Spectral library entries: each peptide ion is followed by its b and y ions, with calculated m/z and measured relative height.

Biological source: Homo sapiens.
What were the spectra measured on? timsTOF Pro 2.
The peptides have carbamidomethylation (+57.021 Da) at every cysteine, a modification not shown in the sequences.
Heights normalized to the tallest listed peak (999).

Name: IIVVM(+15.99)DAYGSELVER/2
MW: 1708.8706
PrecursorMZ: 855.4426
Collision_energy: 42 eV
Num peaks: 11
403.230 153 y3
425.312 508 b4
732.389 999 y6
789.410 403 y7
952.473 201 y8
1023.511 548 y9
1138.537 354 y10
1194.571 459 b11
1285.573 169 y11
1384.641 379 y12
1483.710 169 y13

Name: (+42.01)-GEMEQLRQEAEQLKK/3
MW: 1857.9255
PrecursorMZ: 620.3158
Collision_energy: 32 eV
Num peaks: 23
229.082 304 b2
358.719 280 y6^2
360.122 243 b3
388.292 280 y3
489.165 321 b4
516.350 292 y4
565.320 428 y9^2
572.259 542 b9^2
617.224 341 b5
621.862 501 y10^2
645.393 86 y5
685.891 999 y11^2
716.430 329 y6
730.308 206 b6
750.412 358 y12^2
815.933 933 y13^2
845.473 251 y7
880.454 275 y14^2
886.409 37 b7
973.531 226 y8
1014.467 308 b8
1143.510 115 b9
1214.547 317 b10

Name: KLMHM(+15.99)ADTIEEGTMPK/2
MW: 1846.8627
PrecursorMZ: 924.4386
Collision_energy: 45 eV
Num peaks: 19
244.166 566 y2
375.206 899 y3
476.254 699 y4
510.286 999 b4
533.275 788 y5
657.321 677 b5
662.318 488 y6
728.358 533 b6
791.360 999 y7
843.385 677 b7
1005.492 710 y9
1057.517 500 b9
1120.519 599 y10
1186.559 766 b10
1191.556 755 y11
1315.602 721 b11
1338.592 222 y12
1475.651 611 y13
1604.712 599 b14

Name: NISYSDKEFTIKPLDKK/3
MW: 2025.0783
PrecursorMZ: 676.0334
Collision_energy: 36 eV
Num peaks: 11
275.208 956 y2
315.166 446 b3
471.803 891 y8^2
600.372 568 y5
728.466 417 y6
731.419 633 y12^2
774.935 518 y13^2
856.467 604 y14^2
876.446 273 b15^2
899.983 999 y15^2
1298.626 589 b11

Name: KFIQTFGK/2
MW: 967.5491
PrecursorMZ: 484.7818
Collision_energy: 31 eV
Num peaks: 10
276.171 999 b2
351.203 458 y3
452.250 611 y4
517.313 430 b4
580.309 506 y5
618.361 354 b5
693.393 506 y6
765.429 437 b6
822.451 409 b7
840.461 548 y7